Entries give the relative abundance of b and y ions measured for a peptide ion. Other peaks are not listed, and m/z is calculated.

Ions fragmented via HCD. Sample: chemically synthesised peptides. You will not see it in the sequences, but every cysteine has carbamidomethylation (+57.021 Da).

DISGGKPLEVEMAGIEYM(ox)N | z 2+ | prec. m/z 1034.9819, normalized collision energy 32
133.06	7	y1
229.12	16	b2
280.10	100	y2
430.19	8	b5
443.16	50	y3
558.29	10	b6
563.29	21	b11++
572.20	7	y4
628.81	9	b12++
655.34	3	b7
664.33	12	b13++
692.84	16	b14++
742.31	5	y6
768.43	15	b8
813.34	4	y7
897.47	23	b9
996.54	16	b10
1125.58	25	b11
1256.62	6	b12
1327.66	8	b13
1384.68	11	b14
1497.76	5	b15

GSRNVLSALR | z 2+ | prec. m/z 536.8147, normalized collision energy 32
145.06	5	b2
175.12	100	y1
288.20	6	y2
301.16	18	b3
357.70	3	b7++
359.24	8	y3
393.22	6	b8++
415.20	5	b4
446.27	33	y4
449.76	2	b9++
464.79	6	y8++
508.30	5	y9++
514.27	6	b5
559.36	53	y5
627.36	15	b6
658.42	19	y6
714.39	10	b7
772.47	39	y7
785.43	41	b8
898.51	38	b9

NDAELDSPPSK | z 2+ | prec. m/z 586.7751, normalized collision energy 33
147.11	4	y1
230.08	86	b2
234.14	5	y2
301.11	52	b3
331.20	18	y3
428.25	100	y4
430.16	18	b4
515.28	68	y5
543.24	2	b5
630.31	44	y6
658.27	1	b6
743.39	56	y7
872.44	43	y8
943.47	42	y9
1058.50	6	y10

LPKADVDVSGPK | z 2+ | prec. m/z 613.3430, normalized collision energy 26
211.14	8	b2
244.17	2	y2
301.19	2	y3
339.24	7	b3
388.22	3	y4
410.28	5	b4
487.29	6	y5
508.27	52	y10++
525.30	3	b5
556.80	100	y11++
602.31	3	y6
624.37	1	b6
701.38	6	y7
739.40	3	b7
816.41	13	y8
887.45	37	y9
1015.54	23	y10
1112.59	3	y11

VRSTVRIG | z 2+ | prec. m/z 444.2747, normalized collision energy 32
189.12	14	y2
256.18	14	b2
343.21	2	b3
345.22	3	y3
350.22	66	b6++
394.74	14	y7++
406.76	5	b7++
543.32	21	b5
545.34	15	y5
632.37	100	y6

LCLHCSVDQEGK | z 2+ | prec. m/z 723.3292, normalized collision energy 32
147.11	37	y1
204.13	96	y2
274.12	100	b2
333.18	20	y3
387.21	17	b3
461.24	28	y4
524.26	37	b4
530.23	85	y9++
576.26	42	y5
586.77	28	y10++
666.79	38	y11++
762.36	52	y7
922.39	92	y8
985.42	49	b8
1059.45	81	y9
1113.48	37	b9
1172.54	37	y10

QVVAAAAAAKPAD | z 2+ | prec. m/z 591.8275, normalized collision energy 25
134.04	3	y1
228.13	96	b2
302.13	100	y3
327.20	49	b3
357.69	1	y8++
393.21	1	y9++
398.24	27	b4
428.73	3	y10++
430.23	37	y4
469.28	24	b5
478.26	6	y11++
489.79	1	b11++
501.27	40	y5
525.31	4	b12++
540.31	22	b6
572.30	69	y6
611.35	16	b7
643.34	79	y7
682.39	13	b8
714.38	82	y8
753.43	13	b9
785.42	54	y9
856.45	63	y10
881.52	6	b10
955.52	76	y11
1054.59	1	y12

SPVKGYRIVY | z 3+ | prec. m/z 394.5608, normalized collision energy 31
182.08	100	y1
185.09	25	b2
281.15	6	y2
284.16	10	b3
385.71	8	y6++
394.72	85	b7++
412.26	2	b4
449.76	40	y7++
451.27	31	b8++
469.28	2	b5
499.30	17	y8++
500.80	19	b9++
547.82	27	y9++
550.33	5	y4
713.40	6	y5
770.42	62	y6
788.44	3	b7
898.51	38	y7
901.53	3	b8
997.58	7	y8

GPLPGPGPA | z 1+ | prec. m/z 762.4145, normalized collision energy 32
155.08	5	b2
187.11	8	y2
244.13	4	y3
268.17	2	b3
341.18	34	y4
365.22	1	b4
398.20	9	y5
422.24	2	b5
495.26	100	y6
576.31	3	b7
608.34	4	y7

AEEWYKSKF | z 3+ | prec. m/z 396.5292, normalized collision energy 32
166.09	97	y1
201.09	37	b2
294.18	44	y2
330.13	4	b3
336.69	17	y5++
381.21	76	y3
429.73	24	y6++
494.25	6	y7++
509.31	100	y4
558.77	4	y8++
672.37	97	y5
858.45	35	y6

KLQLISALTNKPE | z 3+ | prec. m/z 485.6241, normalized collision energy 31
148.06	16	y1
242.19	5	b2
245.11	54	y2
294.65	11	y5++
298.71	3	b5++
342.23	10	b6++
351.20	14	y6++
370.24	17	b3
373.21	28	y3
483.33	73	b4
484.81	4	b9++
487.25	39	y4
588.30	100	y5
596.41	29	b5
605.88	3	b11++
683.45	16	b6
701.38	25	y6
754.48	64	b7
772.42	7	y7
859.45	12	y8
867.57	9	b8

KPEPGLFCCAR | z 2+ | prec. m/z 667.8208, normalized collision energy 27
175.12	6	y1
226.15	26	b2
355.20	40	b3
406.19	3	y3
452.25	1	b4
490.73	47	y8++
555.25	5	y9++
566.22	9	y4
603.77	34	y10++
713.29	16	y5
769.42	1	b7
826.37	4	y6
883.39	8	y7
980.44	100	y8
1109.49	31	y9
1160.52	3	b10
1206.54	36	y10